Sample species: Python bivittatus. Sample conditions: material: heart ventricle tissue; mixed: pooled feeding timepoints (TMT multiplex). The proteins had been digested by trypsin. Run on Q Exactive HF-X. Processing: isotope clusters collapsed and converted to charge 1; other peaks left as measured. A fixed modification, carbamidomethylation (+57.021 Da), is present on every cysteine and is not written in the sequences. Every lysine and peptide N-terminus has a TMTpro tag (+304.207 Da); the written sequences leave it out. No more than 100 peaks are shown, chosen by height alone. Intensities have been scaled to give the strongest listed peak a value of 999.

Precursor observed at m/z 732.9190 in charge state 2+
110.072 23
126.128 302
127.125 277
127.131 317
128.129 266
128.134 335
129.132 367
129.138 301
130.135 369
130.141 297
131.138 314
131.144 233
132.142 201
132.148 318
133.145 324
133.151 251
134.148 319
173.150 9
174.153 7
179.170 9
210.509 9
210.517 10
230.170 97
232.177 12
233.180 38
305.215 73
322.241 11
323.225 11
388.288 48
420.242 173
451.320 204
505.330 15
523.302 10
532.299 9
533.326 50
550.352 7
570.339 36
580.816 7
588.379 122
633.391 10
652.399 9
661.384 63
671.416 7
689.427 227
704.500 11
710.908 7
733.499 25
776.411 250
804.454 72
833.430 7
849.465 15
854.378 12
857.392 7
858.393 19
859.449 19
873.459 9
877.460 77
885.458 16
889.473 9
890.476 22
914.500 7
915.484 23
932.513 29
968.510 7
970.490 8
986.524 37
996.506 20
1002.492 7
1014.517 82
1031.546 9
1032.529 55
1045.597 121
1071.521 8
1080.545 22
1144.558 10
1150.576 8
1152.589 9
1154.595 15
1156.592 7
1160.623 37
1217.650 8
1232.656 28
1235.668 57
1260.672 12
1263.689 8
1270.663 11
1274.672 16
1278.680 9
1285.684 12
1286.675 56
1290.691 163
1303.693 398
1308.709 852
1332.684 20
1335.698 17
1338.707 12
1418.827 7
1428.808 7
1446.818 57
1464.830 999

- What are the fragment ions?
  H immonium 110.072 | reporter ion 126.128 | reporter ion 127.125 | reporter ion 127.131 | reporter ion 128.129 | reporter ion 128.134 | reporter ion 129.132 | reporter ion 129.138 | reporter ion 130.135 | reporter ion 130.141 | reporter ion 131.138 | reporter ion 131.144 | reporter ion 132.142 | reporter ion 132.148 | reporter ion 133.145 | reporter ion 133.151 | reporter ion 134.148 | cleaved tag 305.215 | b1 420.242 | y1 451.320 | a2 505.330 | y6^2+ 523.302 | b2 533.326 | y2 588.379 | a3 633.391 | b3 661.384 | y3-H2O 671.416 | y3 689.427 | b4 776.411 | y4 804.454 | a5 849.465 | b5-H2O 859.449 | b5 877.460 | y5-H2O 914.500 | y5-NH3 915.484 | y5 932.513 | a6 986.524 | b6-H2O 996.506 | b6 1014.517 | y6 1045.597 | parent 1464.830

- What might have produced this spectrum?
  1. DLQDTHK (99%)

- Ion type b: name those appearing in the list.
  b1, b2, b3, b4, b5 and b6.

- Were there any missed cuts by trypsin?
  The peptide contains none.